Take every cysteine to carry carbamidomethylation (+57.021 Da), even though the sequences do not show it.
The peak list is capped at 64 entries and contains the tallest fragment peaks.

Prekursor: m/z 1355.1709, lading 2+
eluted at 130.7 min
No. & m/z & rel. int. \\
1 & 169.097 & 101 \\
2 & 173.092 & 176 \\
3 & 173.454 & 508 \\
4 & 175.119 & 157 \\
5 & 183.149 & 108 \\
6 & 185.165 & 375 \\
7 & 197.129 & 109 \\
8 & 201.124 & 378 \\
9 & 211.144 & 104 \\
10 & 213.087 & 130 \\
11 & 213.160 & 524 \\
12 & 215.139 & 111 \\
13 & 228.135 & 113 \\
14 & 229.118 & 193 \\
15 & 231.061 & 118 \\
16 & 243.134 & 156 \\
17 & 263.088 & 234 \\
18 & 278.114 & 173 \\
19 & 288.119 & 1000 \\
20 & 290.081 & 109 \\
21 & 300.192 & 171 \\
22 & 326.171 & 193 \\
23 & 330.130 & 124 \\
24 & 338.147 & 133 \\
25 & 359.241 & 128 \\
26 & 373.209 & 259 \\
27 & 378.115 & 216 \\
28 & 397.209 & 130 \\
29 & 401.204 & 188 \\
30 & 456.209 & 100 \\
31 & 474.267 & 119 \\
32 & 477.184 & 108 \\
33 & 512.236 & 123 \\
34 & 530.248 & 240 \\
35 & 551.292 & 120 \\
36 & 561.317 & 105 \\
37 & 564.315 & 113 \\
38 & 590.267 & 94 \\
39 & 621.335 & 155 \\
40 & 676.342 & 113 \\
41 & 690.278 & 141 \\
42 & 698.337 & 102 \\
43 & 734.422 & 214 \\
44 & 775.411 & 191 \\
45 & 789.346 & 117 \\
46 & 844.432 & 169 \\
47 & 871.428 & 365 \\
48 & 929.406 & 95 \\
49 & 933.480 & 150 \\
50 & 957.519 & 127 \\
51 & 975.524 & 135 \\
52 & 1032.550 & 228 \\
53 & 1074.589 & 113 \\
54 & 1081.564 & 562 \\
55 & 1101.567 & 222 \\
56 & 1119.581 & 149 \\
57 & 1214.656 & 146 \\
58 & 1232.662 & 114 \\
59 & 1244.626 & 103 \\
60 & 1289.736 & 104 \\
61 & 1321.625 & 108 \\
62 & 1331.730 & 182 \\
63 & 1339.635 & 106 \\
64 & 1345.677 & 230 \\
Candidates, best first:
1. TADIECVGTVGVHGPIDVSIVIVDDE	very likely
Mass error: +2.1 ppm | Share of listed intensity explained: 31% | Source protein: LUD domain-containing protein (HMPREF0397_1652, D5REL7) | Measured neutral mass: 2708.327 Da
Ions assigned: 173.092 [b2] | 263.088 [y2] | 288.119 [b3] | 300.192 [VSI internal] | 326.171 [PID internal] | 330.130 [VDD internal] | 373.209 [a4] | 378.115 [y3] | 401.204 [b4] | 477.184 [y4] | 512.236 [b5-18] | 530.248 [b5] | 590.267 [y5] | 690.278 [b6] | 789.346 [b7] | 929.406 [b9-18] | 1321.625 [b13-18] | 1339.635 [b13]

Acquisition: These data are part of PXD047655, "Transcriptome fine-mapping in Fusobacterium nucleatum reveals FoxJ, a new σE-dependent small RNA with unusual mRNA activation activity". The sample was prepared from Fusobacterium nucleatum subsp. nucleatum ATCC 23726. The study maps transcript 5' and 3' ends in Fusobacterium nucleatum and characterises FoxJ, a sigma E-dependent small RNA. Proteomics compared cells overexpressing FoxJ from a plasmid with empty-plasmid controls, by analysis of an excised SDS gel band and by label-free total proteome analysis. The sample: strain: ATCC 23726; material: cells; genome: NZ_CP028109.1. The enzyme used for digestion was trypsin. Instrument and fragmentation method: Orbitrap Fusion, HCD.